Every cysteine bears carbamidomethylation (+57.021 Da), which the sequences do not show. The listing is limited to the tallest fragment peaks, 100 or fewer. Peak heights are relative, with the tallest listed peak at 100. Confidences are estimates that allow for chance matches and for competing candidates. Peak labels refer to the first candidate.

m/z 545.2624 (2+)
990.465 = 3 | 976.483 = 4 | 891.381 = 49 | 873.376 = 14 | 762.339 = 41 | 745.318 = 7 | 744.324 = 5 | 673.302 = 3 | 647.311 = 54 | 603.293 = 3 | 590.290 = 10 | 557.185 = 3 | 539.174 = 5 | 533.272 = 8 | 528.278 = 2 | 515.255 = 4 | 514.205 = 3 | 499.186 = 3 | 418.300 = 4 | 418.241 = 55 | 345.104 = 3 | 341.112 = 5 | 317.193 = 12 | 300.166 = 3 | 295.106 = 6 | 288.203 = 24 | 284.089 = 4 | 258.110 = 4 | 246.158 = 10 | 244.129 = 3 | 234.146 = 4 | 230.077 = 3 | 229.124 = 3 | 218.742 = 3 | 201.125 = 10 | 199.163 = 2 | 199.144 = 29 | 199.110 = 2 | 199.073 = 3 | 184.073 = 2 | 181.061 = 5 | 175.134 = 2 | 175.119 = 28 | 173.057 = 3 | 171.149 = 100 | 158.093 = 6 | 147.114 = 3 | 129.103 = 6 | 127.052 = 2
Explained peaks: 175.119 y1 +R | 246.158 y2 +A | 317.193 y3 +A | 418.241 y4 +T | 533.272 y5 +D | 590.290 y6 +G | 647.311 y7 +G | 762.339 y8 +N[Deamidated] | 891.381 y9 +E | 199.144 b2 +VV | 158.093 y1-NH3 | 300.166 y3-NH3 | 515.255 y5-H2O | 744.324 y8-H2O | 745.318 y8-NH3 | 873.376 y9-H2O | 171.149 a2 | 173.057 int(N[Deamidated]G) | 230.077 int(N[Deamidated]GG) | 244.129 int(TAA) | 345.104 int(N[Deamidated]GGD)
Proposed sequence: VVEN[Deamidated]GGDTAAR
Est. probability: 99%
Modified residues: deamidation on N4; Molecular formula: C43H72N14O19; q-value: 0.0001; Protein's organism: Proteus mirabilis; Measured neutral mass: 1088.510 Da; Order not shown by the fragments: none

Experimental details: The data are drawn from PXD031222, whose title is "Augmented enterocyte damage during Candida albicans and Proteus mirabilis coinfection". Organisms in this study: Candida albicans and Proteus mirabilis HI4320. Conditions of this sample: strain: HI4320; medium: KBM cell culture medium; treatment: none (unconditioned medium); time: 5 h. Cleaved with trypsin. Instrument for these spectra: Q Exactive HF.